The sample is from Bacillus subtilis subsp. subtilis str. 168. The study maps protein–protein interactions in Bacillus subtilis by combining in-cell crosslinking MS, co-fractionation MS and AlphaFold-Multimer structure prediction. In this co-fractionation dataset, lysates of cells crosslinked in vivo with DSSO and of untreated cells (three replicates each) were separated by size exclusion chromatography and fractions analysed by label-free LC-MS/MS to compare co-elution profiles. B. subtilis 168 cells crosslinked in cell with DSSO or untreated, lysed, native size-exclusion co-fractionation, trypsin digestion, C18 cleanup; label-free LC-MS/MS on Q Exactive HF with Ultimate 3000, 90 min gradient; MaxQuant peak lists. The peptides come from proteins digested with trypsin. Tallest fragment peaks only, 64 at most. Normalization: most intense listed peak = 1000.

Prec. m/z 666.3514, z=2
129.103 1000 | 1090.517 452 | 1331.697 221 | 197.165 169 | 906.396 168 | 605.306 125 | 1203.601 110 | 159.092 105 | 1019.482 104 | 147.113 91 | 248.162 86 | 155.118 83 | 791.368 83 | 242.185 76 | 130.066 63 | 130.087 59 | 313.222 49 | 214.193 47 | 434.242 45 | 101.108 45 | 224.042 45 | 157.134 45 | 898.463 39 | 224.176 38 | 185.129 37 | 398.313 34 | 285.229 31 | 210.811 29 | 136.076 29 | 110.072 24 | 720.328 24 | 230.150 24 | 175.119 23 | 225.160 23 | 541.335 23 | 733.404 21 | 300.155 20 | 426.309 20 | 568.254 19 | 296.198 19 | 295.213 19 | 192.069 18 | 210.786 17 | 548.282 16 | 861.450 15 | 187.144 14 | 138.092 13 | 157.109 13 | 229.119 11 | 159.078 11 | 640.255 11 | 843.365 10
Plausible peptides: {"KIALDADGNWTK": "99%"}
PTMs: none
Mass error: +0.1 ppm
Intensity explained: 84%
Backbone bonds with an ion: 11 of 11
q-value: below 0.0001
Source protein: Glycine--tRNA ligase beta subunit (glyS, P54381)
Observed mass: 1330.688 Da
Order not shown by the fragments: none
Fragment annotation: 147.11 [y1+]; 248.16 [y2+]; 434.24 [y3+]; 548.28 [y4+]; 605.31 [y5+]; 720.33 [y6+]; 791.37 [y7+]; 906.40 [y8+]; 1019.48 [y9+]; 1090.52 [y10+]; 1203.60 [y11+]; 242.19 [b2+]; 313.22 [b3+]; 426.31 [b4+]; 541.34 [b5+]; 898.46 [b9+]; 129.10 [y1-H2O+]; 130.09 [y1-NH3+]; 230.15 [y2-H2O+]; 224.18 [b2-H2O+]; 225.16 [b2-NH3+]; 295.21 [b3-H2O+]; 296.20 [b3-NH3+]; 101.11 [a1+]; 214.19 [a2+]; 285.23 [a3+]; 398.31 [a4+]; 1331.70 [prec+]; 157.13 [int(IA-CO)]; 185.13 [int(IA)]; 229.12 [int(LD)]; 300.16 [int(ALD)]; 159.09 [immonium W]